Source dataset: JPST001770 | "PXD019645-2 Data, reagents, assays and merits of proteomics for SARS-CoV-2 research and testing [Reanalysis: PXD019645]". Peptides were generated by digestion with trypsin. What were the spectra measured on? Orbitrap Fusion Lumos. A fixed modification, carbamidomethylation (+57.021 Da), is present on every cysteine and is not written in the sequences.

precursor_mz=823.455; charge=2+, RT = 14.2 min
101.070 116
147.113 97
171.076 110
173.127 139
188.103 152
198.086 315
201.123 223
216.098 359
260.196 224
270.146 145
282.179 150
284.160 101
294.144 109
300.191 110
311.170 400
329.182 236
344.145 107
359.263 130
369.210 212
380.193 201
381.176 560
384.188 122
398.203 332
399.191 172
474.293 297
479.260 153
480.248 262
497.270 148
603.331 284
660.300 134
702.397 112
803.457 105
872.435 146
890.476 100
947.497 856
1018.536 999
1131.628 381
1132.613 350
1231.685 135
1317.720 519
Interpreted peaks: 1018.54 = y10 | 947.50 = y9 | 1317.72 = y13 | 311.17 = b3-18 | 1131.63 = y11 | 216.10 = b2 | 398.20 = b4-18 | 198.09 = b2-18 | 474.29 = y4 | 603.33 = y5 | 329.18 = b3 | 260.20 = y2 | 201.12 = SI internal | 399.19 = b4-17 | 188.10 = a2 | 282.18 = ISV-18 internal | 497.27 = b5-18 | 173.13 = SI-28 internal | 359.26 = y3 | 101.07 = a1 | 702.40 = y6 | 300.19 = ISV internal | 344.15 = VED internal | 803.46 = y7 | 890.48 = y8 | 147.11 = y1
Best match: QSISVLAGSTVEDVLK [99%]
Mods: none; Molecular formula: C71H124N18O26; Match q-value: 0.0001